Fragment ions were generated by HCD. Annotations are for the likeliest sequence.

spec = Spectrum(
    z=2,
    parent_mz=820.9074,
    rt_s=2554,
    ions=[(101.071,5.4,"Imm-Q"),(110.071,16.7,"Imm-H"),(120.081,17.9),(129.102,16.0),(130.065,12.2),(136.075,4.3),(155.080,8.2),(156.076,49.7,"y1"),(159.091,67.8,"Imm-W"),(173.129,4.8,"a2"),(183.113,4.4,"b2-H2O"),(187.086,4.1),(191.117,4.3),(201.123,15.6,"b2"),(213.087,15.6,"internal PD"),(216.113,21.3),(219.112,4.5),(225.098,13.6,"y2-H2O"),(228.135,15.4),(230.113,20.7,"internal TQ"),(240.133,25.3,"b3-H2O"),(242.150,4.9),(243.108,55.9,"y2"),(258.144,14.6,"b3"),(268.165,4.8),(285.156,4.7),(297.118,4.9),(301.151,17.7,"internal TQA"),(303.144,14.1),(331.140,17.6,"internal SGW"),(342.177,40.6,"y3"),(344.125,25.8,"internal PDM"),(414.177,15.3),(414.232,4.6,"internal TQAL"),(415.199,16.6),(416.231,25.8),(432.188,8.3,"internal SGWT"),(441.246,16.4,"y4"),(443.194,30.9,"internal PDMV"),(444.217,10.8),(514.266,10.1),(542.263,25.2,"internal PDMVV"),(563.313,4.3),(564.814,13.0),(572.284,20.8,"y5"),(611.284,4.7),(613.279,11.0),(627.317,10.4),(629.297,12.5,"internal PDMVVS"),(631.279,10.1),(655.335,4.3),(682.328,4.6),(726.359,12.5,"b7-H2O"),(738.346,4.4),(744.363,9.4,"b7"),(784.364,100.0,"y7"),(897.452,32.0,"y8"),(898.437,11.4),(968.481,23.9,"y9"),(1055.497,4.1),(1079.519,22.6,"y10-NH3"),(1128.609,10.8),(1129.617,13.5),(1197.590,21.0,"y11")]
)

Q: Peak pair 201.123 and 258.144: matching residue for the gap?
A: gap=57.021; residue=glycine (G); residue mass=57.021

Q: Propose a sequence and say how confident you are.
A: ISGWTQALPDMVVSH, near certain